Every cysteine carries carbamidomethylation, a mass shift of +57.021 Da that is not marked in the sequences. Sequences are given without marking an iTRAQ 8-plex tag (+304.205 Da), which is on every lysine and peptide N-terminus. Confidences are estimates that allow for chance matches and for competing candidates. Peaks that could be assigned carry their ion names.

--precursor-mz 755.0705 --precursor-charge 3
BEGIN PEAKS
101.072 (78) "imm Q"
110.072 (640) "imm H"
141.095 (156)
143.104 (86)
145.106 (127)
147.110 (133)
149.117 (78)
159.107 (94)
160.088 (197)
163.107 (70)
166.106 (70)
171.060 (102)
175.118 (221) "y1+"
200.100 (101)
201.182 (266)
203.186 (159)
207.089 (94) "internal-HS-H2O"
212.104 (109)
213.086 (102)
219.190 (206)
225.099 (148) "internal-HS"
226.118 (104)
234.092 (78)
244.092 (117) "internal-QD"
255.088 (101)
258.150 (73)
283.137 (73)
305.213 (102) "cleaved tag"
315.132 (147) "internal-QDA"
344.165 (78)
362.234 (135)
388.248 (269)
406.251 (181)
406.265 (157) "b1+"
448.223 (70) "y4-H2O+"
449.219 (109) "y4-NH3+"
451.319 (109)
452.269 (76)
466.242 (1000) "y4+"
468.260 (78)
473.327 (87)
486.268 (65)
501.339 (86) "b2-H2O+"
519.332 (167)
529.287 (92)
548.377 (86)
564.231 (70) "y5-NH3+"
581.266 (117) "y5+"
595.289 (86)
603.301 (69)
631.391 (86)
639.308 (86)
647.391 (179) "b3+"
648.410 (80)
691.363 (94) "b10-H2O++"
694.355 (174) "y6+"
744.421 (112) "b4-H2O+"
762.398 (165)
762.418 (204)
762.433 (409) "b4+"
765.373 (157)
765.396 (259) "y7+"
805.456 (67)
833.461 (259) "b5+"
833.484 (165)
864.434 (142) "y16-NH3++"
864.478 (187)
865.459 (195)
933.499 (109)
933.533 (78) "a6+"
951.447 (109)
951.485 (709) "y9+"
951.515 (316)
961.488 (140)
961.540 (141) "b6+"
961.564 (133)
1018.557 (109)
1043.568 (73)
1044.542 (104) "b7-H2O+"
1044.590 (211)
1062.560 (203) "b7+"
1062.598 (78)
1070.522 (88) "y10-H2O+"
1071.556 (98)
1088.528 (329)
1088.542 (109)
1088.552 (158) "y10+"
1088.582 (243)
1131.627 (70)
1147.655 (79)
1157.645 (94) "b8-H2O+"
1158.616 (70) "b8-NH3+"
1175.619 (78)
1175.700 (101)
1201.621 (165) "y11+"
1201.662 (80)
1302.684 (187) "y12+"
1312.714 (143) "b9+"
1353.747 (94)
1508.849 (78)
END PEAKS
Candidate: TLQDAQTLHSVAIDSGFR
Conf.: confident, 99%
Not ruled out: nothing close
Calculated mass: 2262.1911 Da
Bonds covered: 13 of 17
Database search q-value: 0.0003
From protein: tRNA wybutosine-synthesizing protein 3 homolog (Tyw3, Q8BSA9)
Protein positions: 111-128
Precursor neutral mass: 2262.190 Da

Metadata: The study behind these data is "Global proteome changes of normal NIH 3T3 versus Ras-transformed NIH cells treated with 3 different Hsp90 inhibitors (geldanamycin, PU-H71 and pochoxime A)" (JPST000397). Origin (species): Mus musculus. Proteolytic enzyme: trypsin. Mass spectrometer used: TripleTOF 5600.